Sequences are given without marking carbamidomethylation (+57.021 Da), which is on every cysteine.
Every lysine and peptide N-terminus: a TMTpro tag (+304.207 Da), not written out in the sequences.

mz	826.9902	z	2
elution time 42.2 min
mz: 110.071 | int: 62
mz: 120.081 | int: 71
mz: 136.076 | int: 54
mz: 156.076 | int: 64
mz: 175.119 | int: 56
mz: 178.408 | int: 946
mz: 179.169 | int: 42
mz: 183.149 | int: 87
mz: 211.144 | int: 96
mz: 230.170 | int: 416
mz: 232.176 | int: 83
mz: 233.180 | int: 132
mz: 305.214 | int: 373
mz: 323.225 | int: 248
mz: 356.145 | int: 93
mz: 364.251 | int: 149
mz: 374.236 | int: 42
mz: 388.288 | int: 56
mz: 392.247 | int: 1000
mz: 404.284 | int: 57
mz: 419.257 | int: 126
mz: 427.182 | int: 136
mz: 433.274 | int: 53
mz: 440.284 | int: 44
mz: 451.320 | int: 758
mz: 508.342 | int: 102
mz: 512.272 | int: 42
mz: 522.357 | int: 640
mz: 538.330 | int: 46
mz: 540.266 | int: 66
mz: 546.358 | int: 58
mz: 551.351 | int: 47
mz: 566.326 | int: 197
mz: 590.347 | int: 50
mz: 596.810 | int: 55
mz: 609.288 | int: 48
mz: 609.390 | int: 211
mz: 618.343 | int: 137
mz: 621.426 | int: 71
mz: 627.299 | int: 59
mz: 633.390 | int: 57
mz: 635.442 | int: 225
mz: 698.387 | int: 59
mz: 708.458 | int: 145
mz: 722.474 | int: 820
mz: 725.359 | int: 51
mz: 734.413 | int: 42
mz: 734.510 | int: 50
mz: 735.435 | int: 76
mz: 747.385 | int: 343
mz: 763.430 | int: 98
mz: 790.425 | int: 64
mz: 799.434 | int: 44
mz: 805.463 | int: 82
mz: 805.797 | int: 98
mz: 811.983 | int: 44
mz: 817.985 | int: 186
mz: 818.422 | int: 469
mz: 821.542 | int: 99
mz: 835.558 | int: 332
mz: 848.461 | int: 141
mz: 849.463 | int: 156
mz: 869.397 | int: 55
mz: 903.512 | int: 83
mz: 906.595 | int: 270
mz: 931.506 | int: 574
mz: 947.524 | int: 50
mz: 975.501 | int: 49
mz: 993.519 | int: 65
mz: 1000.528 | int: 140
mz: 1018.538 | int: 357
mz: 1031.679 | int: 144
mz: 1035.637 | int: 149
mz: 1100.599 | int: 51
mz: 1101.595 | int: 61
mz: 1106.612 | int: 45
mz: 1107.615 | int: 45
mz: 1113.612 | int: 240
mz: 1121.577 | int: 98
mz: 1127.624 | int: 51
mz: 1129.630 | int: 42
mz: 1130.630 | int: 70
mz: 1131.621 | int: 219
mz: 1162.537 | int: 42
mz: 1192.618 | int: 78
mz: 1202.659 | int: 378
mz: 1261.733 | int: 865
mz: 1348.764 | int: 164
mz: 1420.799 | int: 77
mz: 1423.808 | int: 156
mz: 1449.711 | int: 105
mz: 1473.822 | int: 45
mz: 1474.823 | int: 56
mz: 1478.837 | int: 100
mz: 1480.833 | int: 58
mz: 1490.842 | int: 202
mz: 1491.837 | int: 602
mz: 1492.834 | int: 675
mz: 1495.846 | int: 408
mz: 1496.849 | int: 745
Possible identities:
#1 SPEEAISLAK, 99%
Formula: C61[13C]14H127N13[15N]4O23
Calculated mass: 1651.9642 Da
Precursor mass error: +1.0 ppm
Bonds covered: 8 of 9
Taxon: Homo sapiens
Neutral mass: 1651.966 Da
Specificity: one end was not made by the enzyme
Stretches of unproven order: P2-E3
Ion assignments:
cleaved tag	305.214
internal PEE	356.145
a1	364.251
b1	392.247
internal PEEA	427.182
y1	451.320
y2	522.357
internal PEEAI	540.266
a3	590.347
b3	618.343
internal PEEAIS	627.299
y3	635.442
y4	722.474
b4	747.385
a5	790.425
precursor-H2O^2	817.985
b5	818.422
y5	835.558
a6	903.512
y6	906.595
b6	931.506
b7-H2O	1000.528
b7	1018.538
y7	1035.637
b8-H2O	1113.612
b8	1131.621
b9	1202.659
y9	1261.733

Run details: Organism of origin: Homo sapiens. Sample details: strain: HCT116; material: cell lysate; extract: soluble fraction after 48-58 °C heat gradient; multiplexed treatments: water control, O-acetyl-ADP-ribose, ADP-ribose, nicotinamide, NAD, AMP (1 mM each). The protease used was trypsin. Which instrument and fragmentation? Orbitrap Fusion Lumos and HCD.